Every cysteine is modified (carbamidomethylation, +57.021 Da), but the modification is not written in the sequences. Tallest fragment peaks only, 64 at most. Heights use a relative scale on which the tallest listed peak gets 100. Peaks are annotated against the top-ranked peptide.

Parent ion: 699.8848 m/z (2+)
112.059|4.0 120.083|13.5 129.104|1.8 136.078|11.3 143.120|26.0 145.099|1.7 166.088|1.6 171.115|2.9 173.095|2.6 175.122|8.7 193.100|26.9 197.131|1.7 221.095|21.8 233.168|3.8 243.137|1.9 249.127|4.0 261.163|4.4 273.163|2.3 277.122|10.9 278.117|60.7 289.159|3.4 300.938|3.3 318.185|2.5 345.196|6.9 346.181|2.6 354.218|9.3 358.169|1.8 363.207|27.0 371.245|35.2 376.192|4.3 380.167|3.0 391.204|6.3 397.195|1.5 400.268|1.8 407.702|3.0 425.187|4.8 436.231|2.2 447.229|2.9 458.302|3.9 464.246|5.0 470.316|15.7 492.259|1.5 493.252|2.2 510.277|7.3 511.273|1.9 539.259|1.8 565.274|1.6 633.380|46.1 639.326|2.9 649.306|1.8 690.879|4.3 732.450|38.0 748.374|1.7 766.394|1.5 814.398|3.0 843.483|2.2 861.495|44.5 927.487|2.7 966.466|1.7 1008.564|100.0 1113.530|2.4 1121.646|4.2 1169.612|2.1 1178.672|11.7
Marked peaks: {"175.12": "y1 +R", "371.25": "y3 +PV", "470.32": "y4 +V", "633.38": "y5 +Y", "732.45": "y6 +V", "861.50": "y7 +E", "1008.56": "y8 +F", "1121.65": "y9 +I", "1178.67": "y10 +G", "221.10": "b2 +GY", "278.12": "b3 +G", "391.20": "b4 +I", "766.39": "b7 +FEV", "354.22": "y3-NH3", "843.48": "y7-H2O", "649.31": "b6-H2O", "748.37": "b7-H2O", "193.10": "a2", "363.21": "a4", "690.88": "p-H2O++", "143.12": "internal GI-CO", "171.12": "internal GI", "197.13": "internal VP", "233.17": "internal IF-CO", "249.13": "internal FE-CO", "261.16": "internal IF", "277.12": "internal FE", "318.19": "internal GIF", "376.19": "internal FEV", "447.23": "internal GIFE", "539.26": "internal FEVY", "120.08": "Imm-F", "136.08": "Imm-Y"}
Match: GYGIFEVYVPVR, 0.99
PTMs: none | Molecular formula: C68H99N15O17 | Monoisotopic mass: 1397.7343 Da | Error: +14.8 ppm | Share of listed intensity explained: 86% | Cleavages seen: 9 of 11 | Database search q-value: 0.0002 | Observed mass: 1397.755 Da | Stretches of unproven order: G1-Y2, P10-V11

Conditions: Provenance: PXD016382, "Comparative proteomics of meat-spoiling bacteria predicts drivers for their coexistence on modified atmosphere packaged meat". Experimental condition: material: bacterial cells; medium: meat simulation medium; time: exponential growth phase. The sample was digested using trypsin. The mass spectrometer used was Q Exactive HF-X, with HCD as the fragmentation method.